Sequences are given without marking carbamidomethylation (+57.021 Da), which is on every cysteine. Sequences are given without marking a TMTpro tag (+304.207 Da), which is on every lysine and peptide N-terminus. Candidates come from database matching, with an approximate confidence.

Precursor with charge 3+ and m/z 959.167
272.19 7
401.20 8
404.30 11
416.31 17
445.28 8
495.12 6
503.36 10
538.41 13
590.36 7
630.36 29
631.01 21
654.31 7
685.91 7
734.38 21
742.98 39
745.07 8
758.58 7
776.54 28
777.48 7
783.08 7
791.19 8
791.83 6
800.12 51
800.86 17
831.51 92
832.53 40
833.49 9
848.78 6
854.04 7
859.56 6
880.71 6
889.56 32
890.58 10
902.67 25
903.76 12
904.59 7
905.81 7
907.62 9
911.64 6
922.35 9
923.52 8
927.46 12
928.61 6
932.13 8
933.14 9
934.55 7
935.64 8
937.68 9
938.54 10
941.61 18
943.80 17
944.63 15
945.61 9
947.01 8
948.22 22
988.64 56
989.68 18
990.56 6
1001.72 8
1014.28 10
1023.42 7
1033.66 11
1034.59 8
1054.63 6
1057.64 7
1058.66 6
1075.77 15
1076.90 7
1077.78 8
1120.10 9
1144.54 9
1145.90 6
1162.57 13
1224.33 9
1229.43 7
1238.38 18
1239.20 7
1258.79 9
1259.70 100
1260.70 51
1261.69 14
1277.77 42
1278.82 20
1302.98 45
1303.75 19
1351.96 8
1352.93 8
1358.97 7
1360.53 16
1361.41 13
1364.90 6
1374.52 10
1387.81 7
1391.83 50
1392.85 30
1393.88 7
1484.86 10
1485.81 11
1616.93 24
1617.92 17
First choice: VVSWLVSSDNPQPEMAPPVHEPR
Certainty: 99%
Elemental formula: C122[13C]7H200N32[15N]2O38S
Theoretical neutral mass: 2874.4659 Da
Explained intensity: 68%
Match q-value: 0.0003
Precursor neutral mass: 2874.479 Da
Annotation: 272.19 [y_2], 401.20 [y_3], 404.30 [b_1], 416.31 [y_7²⁺], 503.36 [b_2], 538.41 [y_4], 590.36 [b_3], 630.36 [y_11²⁺ or y_17³⁺], 734.38 [y_6], 742.98 [y_13²⁺], 745.07 [b_11²⁺], 758.58 [b_4-H2O], 776.54 [b_4], 777.48 [b_4+i], 800.12 [y_14²⁺], 831.51 [y_7], 832.53 [y_7+i], 889.56 [b_5], 890.58 [b_5+i], 902.67 [y_8], 903.76 [y_8+i], 922.35 [b_14²⁺], 935.64 [y_17-H2O²⁺], 988.64 [b_6], 989.68 [b_6+i], 1014.28 [b_16-H2O²⁺], 1033.66 [y_9], 1034.59 [y_9+i], 1057.64 [b_7-H2O], 1075.77 [b_7], 1076.90 [b_7+i], 1120.10 [b_18²⁺], 1162.57 [y_10], 1238.38 [b_20²⁺], 1259.70 [y_11], 1260.70 [y_11+i], 1277.77 [b_9], 1278.82 [b_9+i], 1302.98 [b_21²⁺], 1387.81 [y_12], 1391.83 [b_10], 1392.85 [b_10+i], 1484.86 [y_13], 1485.81 [y_13+i], 1616.93 [b_12], 1617.92 [b_12+i]

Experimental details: Origin (species): Homo sapiens. Conditions of this sample: strain: HEK293A; material: cells; extract: streptavidin pulldown of biotinylated proteins; multiplexed conditions: Galphaq(Q209L)-TurboID, Galphaq(wild type)-TurboID, TurboID-CaaX control. Digestion was done with trypsin. The instrument in this experiment was Orbitrap Fusion; ions were fragmented by CID. The fragment scans are low resolution (about ±0.5 m/z).